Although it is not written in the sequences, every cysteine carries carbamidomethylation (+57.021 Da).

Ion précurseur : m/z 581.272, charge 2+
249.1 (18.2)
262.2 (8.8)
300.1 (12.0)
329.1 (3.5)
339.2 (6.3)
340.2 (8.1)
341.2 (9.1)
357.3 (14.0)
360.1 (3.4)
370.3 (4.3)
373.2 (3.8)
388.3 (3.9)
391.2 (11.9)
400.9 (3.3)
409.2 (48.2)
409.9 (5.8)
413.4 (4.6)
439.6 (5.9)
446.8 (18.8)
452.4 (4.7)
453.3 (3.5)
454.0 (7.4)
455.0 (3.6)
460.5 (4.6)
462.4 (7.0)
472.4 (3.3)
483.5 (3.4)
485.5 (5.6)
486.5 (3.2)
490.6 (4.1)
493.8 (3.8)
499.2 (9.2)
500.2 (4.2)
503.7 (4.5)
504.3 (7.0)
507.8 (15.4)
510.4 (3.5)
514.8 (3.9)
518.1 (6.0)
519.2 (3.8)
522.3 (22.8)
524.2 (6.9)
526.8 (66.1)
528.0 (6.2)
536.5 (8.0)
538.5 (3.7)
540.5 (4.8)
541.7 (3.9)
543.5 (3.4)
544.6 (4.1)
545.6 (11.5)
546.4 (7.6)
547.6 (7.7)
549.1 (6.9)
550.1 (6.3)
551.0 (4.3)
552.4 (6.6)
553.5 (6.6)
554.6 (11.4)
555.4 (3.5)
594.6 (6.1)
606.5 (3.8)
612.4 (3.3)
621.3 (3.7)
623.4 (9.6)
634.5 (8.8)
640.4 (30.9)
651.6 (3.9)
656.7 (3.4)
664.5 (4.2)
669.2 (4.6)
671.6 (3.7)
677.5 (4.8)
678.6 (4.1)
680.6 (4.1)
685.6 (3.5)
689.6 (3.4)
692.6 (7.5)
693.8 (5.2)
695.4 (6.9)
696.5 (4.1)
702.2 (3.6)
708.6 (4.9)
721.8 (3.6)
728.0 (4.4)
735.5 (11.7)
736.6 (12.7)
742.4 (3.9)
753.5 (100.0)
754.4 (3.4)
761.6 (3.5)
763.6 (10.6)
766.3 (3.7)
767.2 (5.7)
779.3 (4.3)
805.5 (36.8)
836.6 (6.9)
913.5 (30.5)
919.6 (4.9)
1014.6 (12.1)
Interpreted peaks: 249.1 is y(2) +TE | 409.2 is y(3) +C | 522.3 is y(4) +L | 805.5 is y(6) +PW | 919.6 is y(7) +N | 357.3 is b(3) +KNN | 640.4 is b(5) +PW | 753.5 is b(6) +L | 913.5 is b(7) +C | 1014.6 is b(8) +T | 391.2 is y(3)-H2O | 504.3 is y(4)-H2O | 339.2 is b(3)-H2O | 340.2 is b(3)-NH3 | 623.4 is b(5)-NH3 | 735.5 is b(6)-H2O | 754.4 is b(6) M+1
Putative peptide: KNNPWLCTE, probability 99%
PTMs: only the fixed ones
Elemental formula: C50H76N14O16S
Calculated monoisotopic mass: 1160.5284 Da
Explained intensity: 42%
Bonds covered: 6 of 8
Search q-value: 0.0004
Order not shown by the fragments: K1-N2, P4-W5

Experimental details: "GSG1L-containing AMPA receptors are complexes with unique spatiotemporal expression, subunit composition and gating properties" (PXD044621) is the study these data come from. The sample originates from Rattus norvegicus. Experimental condition: material: brain membranes; extract: affinity purified protein complexes, in-gel tryptic digest. Peptides were generated by digestion with trypsin. The instrument used was LTQ Orbitrap Elite. Fragment m/z values are accurate only to about 0.5.